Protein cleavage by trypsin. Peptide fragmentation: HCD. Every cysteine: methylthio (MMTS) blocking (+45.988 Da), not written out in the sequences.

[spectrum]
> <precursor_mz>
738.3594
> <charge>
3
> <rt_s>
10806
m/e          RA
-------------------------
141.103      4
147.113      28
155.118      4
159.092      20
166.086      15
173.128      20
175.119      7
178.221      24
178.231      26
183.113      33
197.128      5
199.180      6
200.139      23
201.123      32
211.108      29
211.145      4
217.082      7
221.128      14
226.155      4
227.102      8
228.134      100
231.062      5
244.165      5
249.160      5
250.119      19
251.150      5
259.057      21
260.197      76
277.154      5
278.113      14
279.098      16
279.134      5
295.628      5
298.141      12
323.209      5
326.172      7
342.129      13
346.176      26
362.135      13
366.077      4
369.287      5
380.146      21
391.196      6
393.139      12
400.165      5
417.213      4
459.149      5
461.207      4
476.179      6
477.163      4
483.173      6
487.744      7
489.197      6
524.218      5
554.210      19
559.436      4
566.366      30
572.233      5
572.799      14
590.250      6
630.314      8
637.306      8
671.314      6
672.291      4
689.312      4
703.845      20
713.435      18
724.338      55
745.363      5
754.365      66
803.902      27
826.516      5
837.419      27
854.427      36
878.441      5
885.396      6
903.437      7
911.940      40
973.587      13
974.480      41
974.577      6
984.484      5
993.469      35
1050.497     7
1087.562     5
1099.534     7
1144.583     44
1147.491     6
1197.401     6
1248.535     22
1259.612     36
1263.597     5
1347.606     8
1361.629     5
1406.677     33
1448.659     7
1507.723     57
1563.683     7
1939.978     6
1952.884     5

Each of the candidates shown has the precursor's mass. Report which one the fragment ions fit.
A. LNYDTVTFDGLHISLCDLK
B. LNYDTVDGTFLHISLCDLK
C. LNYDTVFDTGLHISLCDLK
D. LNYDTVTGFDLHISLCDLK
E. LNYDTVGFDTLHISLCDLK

The answer is A.

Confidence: firm
Marked peaks: y(1) at 147.11; int. TV-28 at 173.13; int. TV-18 at 183.11; a(2) at 200.14; int. TV at 201.12; b(2)-17 at 211.11; int. DT at 217.08; b(2) at 228.13; int. NY-28 at 250.12; int. LH at 251.15; y(2) at 260.20; int. NY at 278.11; int. YD at 279.10; int. YDT-18 at 362.14; int. YDT at 380.15; b(3) at 391.20; int. NYD at 393.14; y(8)(2+) at 487.74; b(4)-17 at 489.20; y(4) at 524.22; y(10)(2+) at 572.80; b(5)-17 at 590.25; y(11)(2+) at 630.31; y(5) at 637.31; b(6)-17 at 689.31; y(12)(2+) at 703.85; y(6) at 724.34; b(13)(2+) at 745.36; y(13)(2+) at 754.37; y(14)(2+) at 803.90; y(7) at 837.42; y(15)(2+) at 854.43; y(16)-17(2+) at 903.44; y(16)(2+) at 911.94; y(8) at 974.48; y(17)(2+) at 993.47; y(18)(2+) at 1050.50; y(9) at 1087.56; y(10) at 1144.58; y(11) at 1259.61; y(12) at 1406.68; y(13) at 1507.72